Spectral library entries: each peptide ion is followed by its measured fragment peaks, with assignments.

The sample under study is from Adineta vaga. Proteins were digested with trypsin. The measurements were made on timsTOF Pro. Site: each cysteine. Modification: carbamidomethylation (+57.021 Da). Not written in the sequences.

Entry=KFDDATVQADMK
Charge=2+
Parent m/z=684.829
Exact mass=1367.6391
#m/z	rel_int	Ion
1093.487	100	y10
676.316	79	parent-17(2+)
592.277	65	y5
278.153	63	y2
1240.549	61	y11
1091.502	60	b10
863.429	57	y8
777.373	52	b7
792.392	51	y7
978.456	49	y9
464.217	46	y4
678.310	45	b6
691.345	43	y6
506.227	39	b4
391.198	36	b3
675.822	34	parent-18(2+)
905.437	28	b8
577.260	25	b5
393.181	23	y3
575.255	22	y5-17
660.297	20	b6-18
759.367	19	b7-18
276.171	14	b2
484.204	14
1222.545	14	b11
631.282	13
977.480	13	b9 13C
560.241	13	b5-17
460.219	13
315.131	13	internal QAD
549.267	13	a5
976.473	13	b9
1075.479	11	y10-18
749.384	11	a7
574.266	11	y5-18
488.213	10	b4-18
515.249	8
385.135	8
532.209	8
701.314	8
Estimated probability: 0.99

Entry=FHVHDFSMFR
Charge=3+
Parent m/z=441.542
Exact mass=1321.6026
#m/z	rel_int	Ion
540.261	100	y4
802.355	51	y6
687.327	35	y5
470.715	28	y7(2+) 13C
470.214	27	y7(2+)
489.219	26	internal HVHD
636.291	26	b5
453.231	25	y3
237.135	19	internal HV
285.135	19	b2
588.277	15	y9(2+)
939.411	14	y7
378.687	12
542.256	12
318.651	10	b5(2+)
296.145	9
261.137	8	b4(2+)
784.348	8	y6-18
475.264	8
637.286	8
543.330	7
339.165	7
247.137	7
322.187	7	y2
852.374	6	b7-18
601.283	6
209.142	6	internal HV-28
421.252	5
436.203	5	y3-17
520.252	5
521.262	5	b4
384.209	5	b3
253.095	5	internal HD
423.516	5
454.227	5
517.217	5
670.320	5
328.184	5
374.196	5	internal HVH
212.117	4
Estimated probability: 0.99